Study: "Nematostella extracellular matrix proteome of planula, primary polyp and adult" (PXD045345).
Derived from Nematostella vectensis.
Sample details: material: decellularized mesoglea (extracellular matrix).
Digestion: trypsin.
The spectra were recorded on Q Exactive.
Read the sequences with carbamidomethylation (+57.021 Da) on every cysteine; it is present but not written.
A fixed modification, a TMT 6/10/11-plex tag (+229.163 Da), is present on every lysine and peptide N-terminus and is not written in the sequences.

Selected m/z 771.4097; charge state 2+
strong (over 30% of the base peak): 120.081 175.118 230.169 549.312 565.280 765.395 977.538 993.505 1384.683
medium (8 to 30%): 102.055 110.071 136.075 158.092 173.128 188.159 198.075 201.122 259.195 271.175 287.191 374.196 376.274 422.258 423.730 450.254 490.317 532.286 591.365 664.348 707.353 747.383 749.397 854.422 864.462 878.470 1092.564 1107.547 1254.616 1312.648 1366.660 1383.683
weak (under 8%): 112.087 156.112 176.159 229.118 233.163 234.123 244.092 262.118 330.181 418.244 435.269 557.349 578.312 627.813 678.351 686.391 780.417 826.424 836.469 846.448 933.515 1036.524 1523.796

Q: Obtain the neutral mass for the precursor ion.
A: 1540.805 Da; that is (m/z − 1.00728) times 2.

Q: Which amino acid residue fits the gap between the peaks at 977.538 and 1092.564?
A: Subtraction gives 115.026, which matches the residue mass of aspartate (D) (115.027).

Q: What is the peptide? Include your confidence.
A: GYDVTVENFIR - 99%

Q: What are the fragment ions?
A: 102.055: immonium E, 112.087: immonium R-NH3, 120.081: immonium F, 136.075: immonium Y, 158.092: y1-NH3, 173.128: internal-VT-CO, 175.118: y1, 201.122: internal-VT, 229.118: internal-VE, 230.169: cleaved tag, 234.123: internal-NF-CO, 244.092: internal-EN, 259.195: a1, 262.118: internal-NF, 271.175: y2-NH3, 287.191: b1, 418.244: y3-NH3, 422.258: a2, 435.269: y3, 450.254: b2, 532.286: y4-NH3, 549.312: y4, 565.280: b3, 664.348: b4, 678.351: y5, 747.383: b5-H2O, 765.395: b5, 836.469: a6, 846.448: b6-H2O, 864.462: b6, 878.470: y7, 977.538: y8, 993.505: b7, 1092.564: y9, 1107.547: b8, 1254.616: b9

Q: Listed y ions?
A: y1, y3, y4, y5, y7, y8 and y9.

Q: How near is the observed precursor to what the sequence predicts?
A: Calculated m/z 771.4117 implies an error of -2.6 ppm.

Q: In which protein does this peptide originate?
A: GPI-anchor transamidase (NEMVEDRAFT_v1g112468, A7SBK7), residues 117 to 127.